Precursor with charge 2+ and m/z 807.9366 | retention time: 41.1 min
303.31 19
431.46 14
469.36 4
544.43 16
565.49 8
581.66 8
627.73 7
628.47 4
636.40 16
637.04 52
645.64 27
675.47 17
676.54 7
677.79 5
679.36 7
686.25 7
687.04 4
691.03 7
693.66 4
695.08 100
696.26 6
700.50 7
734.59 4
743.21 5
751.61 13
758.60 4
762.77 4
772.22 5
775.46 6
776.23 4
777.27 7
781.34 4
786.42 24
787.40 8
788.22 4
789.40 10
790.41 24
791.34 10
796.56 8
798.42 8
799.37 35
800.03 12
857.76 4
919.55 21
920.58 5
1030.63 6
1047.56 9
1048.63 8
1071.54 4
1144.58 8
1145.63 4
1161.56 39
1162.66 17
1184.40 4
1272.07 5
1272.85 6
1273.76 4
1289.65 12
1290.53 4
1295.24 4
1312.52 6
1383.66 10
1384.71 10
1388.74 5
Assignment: LLVQNQDEMLKAGR - secure
Modified residues: none
Molecular formula: C68H119N21O22S
Calculated monoisotopic mass: 1613.8559 Da
Error: +1.7 ppm
Cleavages seen: 11 of 13
Annotation:
y3: 303.31
y4: 431.46
y5: 544.43
y10²⁺: 581.66
y11-H2O²⁺: 636.40
y11²⁺: 645.64
y6: 675.47
y6 13C: 676.54
b6-NH3: 679.36
y12²⁺: 695.08
y13²⁺: 751.61
y7-H2O: 786.42
y7-H2O 13C: 787.40
p-H2O²⁺: 799.37
y8: 919.55
y8 13C: 920.58
y9-NH3: 1030.63
y9: 1047.56
b9: 1071.54
y10-NH3: 1144.58
y10-NH3 13C: 1145.63
y10: 1161.56
y10 13C: 1162.66
y11: 1289.65
y11 13C: 1290.53
b12: 1383.66
b12 13C: 1384.71
y12: 1388.74

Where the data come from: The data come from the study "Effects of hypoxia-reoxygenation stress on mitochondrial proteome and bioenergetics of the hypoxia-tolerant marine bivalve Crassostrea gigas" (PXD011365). This one is from Magallana gigas. The sample: material: gill mitochondria. Enzymatic digestion was performed using trypsin. Peptide fragmentation: CID. MS2 resolution: low (0.5 m/z tolerance).